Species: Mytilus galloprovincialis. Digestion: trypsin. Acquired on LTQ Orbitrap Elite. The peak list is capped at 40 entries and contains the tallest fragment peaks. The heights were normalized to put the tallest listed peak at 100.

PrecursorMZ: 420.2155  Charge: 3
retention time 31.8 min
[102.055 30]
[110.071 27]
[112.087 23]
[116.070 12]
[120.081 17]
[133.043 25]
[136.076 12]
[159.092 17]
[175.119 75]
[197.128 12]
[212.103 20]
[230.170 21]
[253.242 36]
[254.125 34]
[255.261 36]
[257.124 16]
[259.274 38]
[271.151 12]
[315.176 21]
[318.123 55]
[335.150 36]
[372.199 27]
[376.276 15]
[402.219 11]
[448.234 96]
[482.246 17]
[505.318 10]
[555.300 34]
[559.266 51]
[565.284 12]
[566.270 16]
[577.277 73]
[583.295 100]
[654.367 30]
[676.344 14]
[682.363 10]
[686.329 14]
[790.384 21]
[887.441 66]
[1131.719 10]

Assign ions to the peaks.
ion	m/z
y1	175.119
y2	335.150
y3	448.234
y4	577.277
y5	676.344
y6	790.384
y7	887.441
b3	372.199
b5	583.295
b6	682.363
y2-NH3	318.123
y4-H2O	559.266
b5-H2O	565.284
b5-NH3	566.270
a5	555.300
a6	654.367
internal PN	212.103
internal NR	271.151
internal NRPN	482.246
imm. E	102.055
imm. R-NH3	112.087
imm. C(cam)	133.043

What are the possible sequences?
1. TNRPNVELC[Carbamidomethyl]R (secure, 99%)

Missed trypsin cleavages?
None were missed.

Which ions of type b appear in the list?
b3, b5 and b6.